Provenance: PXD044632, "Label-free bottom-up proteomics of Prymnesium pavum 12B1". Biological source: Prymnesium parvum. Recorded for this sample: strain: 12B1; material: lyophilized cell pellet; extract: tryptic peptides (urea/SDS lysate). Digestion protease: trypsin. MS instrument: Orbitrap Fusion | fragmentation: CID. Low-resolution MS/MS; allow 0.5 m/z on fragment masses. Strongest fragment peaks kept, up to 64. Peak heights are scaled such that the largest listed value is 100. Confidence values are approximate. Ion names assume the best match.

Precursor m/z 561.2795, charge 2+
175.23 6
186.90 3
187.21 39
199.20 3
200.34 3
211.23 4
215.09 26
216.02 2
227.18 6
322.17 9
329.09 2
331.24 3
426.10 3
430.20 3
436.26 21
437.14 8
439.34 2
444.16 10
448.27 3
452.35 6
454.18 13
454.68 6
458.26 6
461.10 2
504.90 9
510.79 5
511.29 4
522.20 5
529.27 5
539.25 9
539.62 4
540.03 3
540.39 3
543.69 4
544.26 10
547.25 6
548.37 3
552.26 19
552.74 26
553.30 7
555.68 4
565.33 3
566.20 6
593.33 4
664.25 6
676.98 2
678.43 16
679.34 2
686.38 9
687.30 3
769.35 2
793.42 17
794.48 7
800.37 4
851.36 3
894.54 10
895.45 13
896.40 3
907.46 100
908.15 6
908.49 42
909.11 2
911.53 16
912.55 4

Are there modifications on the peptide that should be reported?
Modifications to report: none.

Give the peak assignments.
175.23 is y1; 187.21 is a2; 215.09 is b2; 322.17 is y2; 436.26 is y3; 437.14 is y3 isotope; 444.16 is b4; 454.18 is y7^2; 510.79 is y8^2; 539.25 is b5-H2O; 547.25 is y4-H2O; 552.26 is p-H2O^2; 565.33 is y4; 678.43 is y5; 679.34 is y5 isotope; 686.38 is b6; 687.30 is b6 isotope; 793.42 is y6; 794.48 is y6 isotope; 800.37 is b7; 907.46 is y7

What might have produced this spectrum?
TLNDLENFR
Certainty: 0.99
Not ruled out: -

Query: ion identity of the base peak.
The identity of the m/z 907.46 peak is y7: the last 7 residues (NDLENFR), charge 1+.

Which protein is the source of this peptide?
Anoctamin transmembrane domain-containing protein (AB1Y20_013285, A0AB34INU6), residues 483 to 491.

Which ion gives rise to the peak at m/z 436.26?
Assignment for m/z 436.26: y3, i.e. the last 3 residues (NFR), charge 1+.